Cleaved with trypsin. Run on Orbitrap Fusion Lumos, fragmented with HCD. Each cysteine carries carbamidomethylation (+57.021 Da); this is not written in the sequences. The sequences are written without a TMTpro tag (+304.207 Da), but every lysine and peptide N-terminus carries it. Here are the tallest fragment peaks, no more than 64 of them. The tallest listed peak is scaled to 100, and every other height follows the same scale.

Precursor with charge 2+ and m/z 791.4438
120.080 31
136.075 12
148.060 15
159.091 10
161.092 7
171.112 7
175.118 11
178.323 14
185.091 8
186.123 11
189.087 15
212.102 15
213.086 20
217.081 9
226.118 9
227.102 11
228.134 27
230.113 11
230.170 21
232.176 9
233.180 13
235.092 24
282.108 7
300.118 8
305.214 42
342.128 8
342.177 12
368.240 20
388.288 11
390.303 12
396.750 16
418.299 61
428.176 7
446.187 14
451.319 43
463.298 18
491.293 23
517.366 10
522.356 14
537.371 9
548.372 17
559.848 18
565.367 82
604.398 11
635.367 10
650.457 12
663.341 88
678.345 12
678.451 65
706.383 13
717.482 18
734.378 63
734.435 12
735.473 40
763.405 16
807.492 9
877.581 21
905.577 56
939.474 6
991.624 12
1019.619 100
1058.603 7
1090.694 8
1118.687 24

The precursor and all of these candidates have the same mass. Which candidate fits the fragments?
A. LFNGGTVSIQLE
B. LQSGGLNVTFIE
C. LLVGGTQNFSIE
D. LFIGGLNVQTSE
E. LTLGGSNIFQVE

D (LFIGGLNVQTSE).

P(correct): 0.99
Marked peaks: {"148.060": "y1", "235.092": "y2", "418.299": "b1", "565.367": "b2", "678.451": "b3", "735.473": "b4", "905.577": "b6", "1019.619": "b7", "1118.687": "b8", "217.081": "y2-H2O", "446.187": "y4-H2O", "390.303": "a1", "537.371": "a2", "650.457": "a3", "877.581": "a6", "991.624": "a7", "1090.694": "a8", "161.092": "internal-TS-CO", "171.112": "internal-IG", "189.087": "internal-TS", "212.102": "internal-QT-H2O", "228.134": "internal-LN", "230.113": "internal-QT", "342.177": "internal-NVQ", "120.080": "F immonium", "305.214": "tag ion"}